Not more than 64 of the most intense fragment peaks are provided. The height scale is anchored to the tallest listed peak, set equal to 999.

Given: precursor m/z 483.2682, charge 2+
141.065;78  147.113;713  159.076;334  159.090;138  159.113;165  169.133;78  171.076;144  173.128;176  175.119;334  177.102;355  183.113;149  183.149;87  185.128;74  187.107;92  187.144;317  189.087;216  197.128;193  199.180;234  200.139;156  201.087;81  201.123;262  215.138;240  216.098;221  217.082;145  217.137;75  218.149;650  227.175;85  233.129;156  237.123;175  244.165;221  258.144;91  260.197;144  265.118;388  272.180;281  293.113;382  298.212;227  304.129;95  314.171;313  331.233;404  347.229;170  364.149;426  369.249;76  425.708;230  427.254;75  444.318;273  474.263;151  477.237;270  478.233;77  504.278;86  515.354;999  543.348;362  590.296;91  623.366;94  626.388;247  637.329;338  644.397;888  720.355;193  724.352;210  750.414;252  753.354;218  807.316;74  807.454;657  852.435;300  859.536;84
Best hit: GTYEALLAK
Confidence: 0.99
Mods: none; Molecular formula: C44H72N10O14; Intensity explained: 47%; Backbone bonds with an ion: 7 of 8; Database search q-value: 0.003; Order taken from the database: G1-T2
Peak annotations: y5 515.354, y6 644.397, y1 147.113, y7 807.454, y2 218.149, internal-YEA 364.149, y3 331.233, b2 159.076, internal-EAL 314.171, y4 444.318, internal-YEAL 477.237, y2-NH3 201.123, y6-H2O 626.388, internal-ALL 298.212, y2-H2O 200.139, precursor-H2O++ 474.263, b3-H2O 304.129, b2-H2O 141.065, internal-ALLA 369.249, internal-EALL 427.254

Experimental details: The biological source of the sample is Rattus norvegicus. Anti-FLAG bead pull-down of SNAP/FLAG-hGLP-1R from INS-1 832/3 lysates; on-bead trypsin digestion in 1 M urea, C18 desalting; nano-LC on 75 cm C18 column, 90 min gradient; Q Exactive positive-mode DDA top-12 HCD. Conditions of this sample: material: beta cell line (insulinoma cells); extract: anti-FLAG co-immunoprecipitate, on-bead tryptic digest. Digestion protease: trypsin. Spectra were recorded on Q Exactive using HCD fragmentation.